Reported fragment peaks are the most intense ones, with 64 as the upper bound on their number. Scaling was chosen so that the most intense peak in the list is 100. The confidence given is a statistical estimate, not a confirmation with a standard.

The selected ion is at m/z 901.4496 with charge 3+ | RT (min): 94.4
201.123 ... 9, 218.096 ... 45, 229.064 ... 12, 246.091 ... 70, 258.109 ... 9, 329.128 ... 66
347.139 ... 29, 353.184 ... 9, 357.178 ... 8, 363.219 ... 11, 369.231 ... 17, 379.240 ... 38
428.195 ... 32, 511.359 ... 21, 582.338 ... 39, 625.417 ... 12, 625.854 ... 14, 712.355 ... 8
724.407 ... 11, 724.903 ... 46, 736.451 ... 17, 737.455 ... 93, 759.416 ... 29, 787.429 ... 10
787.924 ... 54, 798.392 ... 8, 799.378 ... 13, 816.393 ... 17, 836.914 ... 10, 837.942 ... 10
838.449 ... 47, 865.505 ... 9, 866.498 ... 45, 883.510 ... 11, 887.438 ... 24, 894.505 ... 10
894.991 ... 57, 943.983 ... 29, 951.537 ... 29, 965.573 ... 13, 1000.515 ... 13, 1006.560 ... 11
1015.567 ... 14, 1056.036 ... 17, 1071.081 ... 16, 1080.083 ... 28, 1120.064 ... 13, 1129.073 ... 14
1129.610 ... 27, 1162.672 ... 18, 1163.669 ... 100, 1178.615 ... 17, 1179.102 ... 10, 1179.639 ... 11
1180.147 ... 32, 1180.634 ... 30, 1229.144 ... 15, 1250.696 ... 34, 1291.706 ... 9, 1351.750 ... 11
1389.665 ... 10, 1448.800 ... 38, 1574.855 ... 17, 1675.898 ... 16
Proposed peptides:
1. NMTVEQLLTGS[Phospho]PTSPTVEPEK[Label:2H(4)]PTR[Label:13C(6)] (confidence 99%)
Chemical formula: C105[13C]6H183[2H]4N30O43PS
Mass error: -0.3 ppm
Matched intensity: 83%
Backbone bonds with an ion: 16 of 23
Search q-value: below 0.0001
From protein: (E3-independent) E2 ubiquitin-conjugating enzyme (UBE2O, Q9C0C9)
Protein's organism: Homo sapiens
Annotation:
201.123 ... 9 "int TV", 218.096 ... 45 "a2", 229.064 ... 12 "b2-NH3", 246.091 ... 70 "b2", 258.109 ... 9 "int EQ", 329.128 ... 66 "b3-H2O"
347.139 ... 29 "b3", 353.184 ... 9 "?", 357.178 ... 8 "int VEQ", 363.219 ... 11 "?", 369.231 ... 17 "y6++", 379.240 ... 38 "y3"
428.195 ... 32 "b4-H2O", 511.359 ... 21 "y4", 582.338 ... 39 "y10++", 625.417 ... 12 "?", 625.854 ... 14 "y11++", 712.355 ... 8 "?"
724.407 ... 11 "?", 724.903 ... 46 "y13++", 736.451 ... 17 "?", 737.455 ... 93 "y6", 759.416 ... 29 "y14-H3PO4++", 787.429 ... 10 "?"
787.924 ... 54 "y15-H3PO4++", 798.392 ... 8 "?", 799.378 ... 13 "?", 816.393 ... 17 "b7", 836.914 ... 10 "y15++", 837.942 ... 10 "?"
838.449 ... 47 "y16-H3PO4++", 865.505 ... 9 "?", 866.498 ... 45 "y7", 883.510 ... 11 "?", 887.438 ... 24 "y16++", 894.505 ... 10 "?"
894.991 ... 57 "y17-H3PO4++", 943.983 ... 29 "y17++", 951.537 ... 29 "y18-H3PO4++", 965.573 ... 13 "y8", 1000.515 ... 13 "y18++", 1006.560 ... 11 "?"
1015.567 ... 14 "y19-H3PO4++", 1056.036 ... 17 "y19-NH3++", 1071.081 ... 16 "?", 1080.083 ... 28 "y20-H3PO4++", 1120.064 ... 13 "y20-H2O++", 1129.073 ... 14 "y20++"
1129.610 ... 27 "y21-H3PO4++", 1162.672 ... 18 "?", 1163.669 ... 100 "y10", 1178.615 ... 17 "y21++", 1179.102 ... 10 "?", 1179.639 ... 11 "?"
1180.147 ... 32 "y22-H3PO4++", 1180.634 ... 30 "?", 1229.144 ... 15 "?", 1250.696 ... 34 "y11", 1291.706 ... 9 "?", 1351.750 ... 11 "y12"
1389.665 ... 10 "?", 1448.800 ... 38 "y13", 1574.855 ... 17 "y15-H3PO4", 1675.898 ... 16 "y16-H3PO4"

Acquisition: Sample source (organism): Homo sapiens. Sample details: strain: Jurkat (CD22BBz CAR clone) co-incubated with NALM6; material: cells; time: 15 min co-incubation; extract: phosphopeptides (TiO2 and Fe-NTA enrichment); fraction: high pH fraction 5. The enzyme used for digestion was trypsin. Instrument used: Q Exactive HF-X. Fragmentation used: HCD.